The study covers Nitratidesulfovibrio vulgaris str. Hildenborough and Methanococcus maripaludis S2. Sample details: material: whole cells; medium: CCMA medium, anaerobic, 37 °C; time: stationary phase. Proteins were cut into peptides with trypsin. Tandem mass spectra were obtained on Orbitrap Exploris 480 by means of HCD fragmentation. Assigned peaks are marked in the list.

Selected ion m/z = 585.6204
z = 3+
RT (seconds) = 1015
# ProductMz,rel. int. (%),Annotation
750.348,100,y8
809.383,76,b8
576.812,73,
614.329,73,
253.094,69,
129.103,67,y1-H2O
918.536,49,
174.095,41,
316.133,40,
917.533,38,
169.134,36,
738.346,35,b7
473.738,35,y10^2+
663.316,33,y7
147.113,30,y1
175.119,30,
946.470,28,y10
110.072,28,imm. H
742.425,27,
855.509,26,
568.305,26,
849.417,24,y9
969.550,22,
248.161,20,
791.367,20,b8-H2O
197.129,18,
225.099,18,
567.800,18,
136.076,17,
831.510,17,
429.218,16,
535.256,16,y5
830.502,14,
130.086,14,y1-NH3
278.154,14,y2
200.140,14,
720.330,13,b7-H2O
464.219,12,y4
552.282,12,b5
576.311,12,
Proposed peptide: EHATLEGAPVSGAAGEMK
Reliability: 99%
Formula: C73H119N21O27S | Mass error: +5.0 ppm | Bond coverage: 10 of 17 | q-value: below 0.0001 | Species: Nitratidesulfovibrio vulgaris | Order not fixed by the main ion series: E1-L5, E6-G7, G12-A13, G15-E16